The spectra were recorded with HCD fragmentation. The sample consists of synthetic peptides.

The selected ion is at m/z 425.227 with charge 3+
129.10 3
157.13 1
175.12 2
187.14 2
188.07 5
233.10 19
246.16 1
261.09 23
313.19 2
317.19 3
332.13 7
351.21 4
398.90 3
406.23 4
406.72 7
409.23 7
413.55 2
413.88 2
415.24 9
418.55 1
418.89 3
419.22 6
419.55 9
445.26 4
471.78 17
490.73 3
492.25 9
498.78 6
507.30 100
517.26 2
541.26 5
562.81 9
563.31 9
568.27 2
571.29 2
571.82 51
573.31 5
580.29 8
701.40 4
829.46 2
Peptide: MEALQKQQAAR, 0.99
Modified residues: none
Molecular formula: C52H92N18O17S
Share of listed intensity explained: 81%
Neutral mass: 1272.659 Da
Order taken from the database: none
Peaks accounted for:
y1 175.12
a2 233.10
y2 246.16
b2 261.09
int ALQ 313.19
y3 317.19
b3 332.13
y6^2 351.21
y7-NH3^2 406.72
y7^2 415.24
p-H2O^3 419.22
p-NH3^3 419.55
y8^2 471.78
y9-NH3^2 498.78
y9^2 507.30
y10-H2O^2 562.81
y10-H2O^2+i 563.31
y10^2 571.82
y5 573.31
y6 701.40
y7 829.46